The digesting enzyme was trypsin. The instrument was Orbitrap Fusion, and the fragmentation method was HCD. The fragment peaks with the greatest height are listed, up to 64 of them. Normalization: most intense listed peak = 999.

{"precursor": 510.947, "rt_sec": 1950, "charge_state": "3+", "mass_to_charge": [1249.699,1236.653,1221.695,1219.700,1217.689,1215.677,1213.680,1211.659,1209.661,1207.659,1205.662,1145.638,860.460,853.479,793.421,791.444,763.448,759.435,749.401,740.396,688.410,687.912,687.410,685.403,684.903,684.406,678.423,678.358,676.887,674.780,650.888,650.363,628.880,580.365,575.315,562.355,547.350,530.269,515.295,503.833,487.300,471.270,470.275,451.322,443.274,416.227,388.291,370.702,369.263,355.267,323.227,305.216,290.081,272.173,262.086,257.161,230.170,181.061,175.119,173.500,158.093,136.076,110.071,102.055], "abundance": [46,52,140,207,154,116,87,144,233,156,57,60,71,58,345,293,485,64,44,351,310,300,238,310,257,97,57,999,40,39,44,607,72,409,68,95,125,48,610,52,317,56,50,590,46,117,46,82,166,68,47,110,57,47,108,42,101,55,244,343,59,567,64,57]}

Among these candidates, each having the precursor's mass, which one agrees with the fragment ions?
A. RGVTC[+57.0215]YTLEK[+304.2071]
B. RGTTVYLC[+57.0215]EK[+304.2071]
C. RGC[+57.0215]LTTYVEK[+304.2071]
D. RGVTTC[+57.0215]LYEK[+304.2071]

B. A count of matched b and y ions gives 2 for A, 10 for B, 2 for C and 3 for D.

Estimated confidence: secure, 99%
Fragment matches:
102.055: immonium E
136.076: immonium Y
158.093: b3^2
262.086: internal C[+57.0215]E-28
290.081: internal C[+57.0215]E
305.216: cleaved tag
370.702: y3^2
416.227: b4
451.322: y1
487.300: a5
515.295: b5
562.355: y2-18
580.365: y2
650.363: a6
678.358: b6
740.396: y3
763.448: a7
791.444: b7
853.479: y4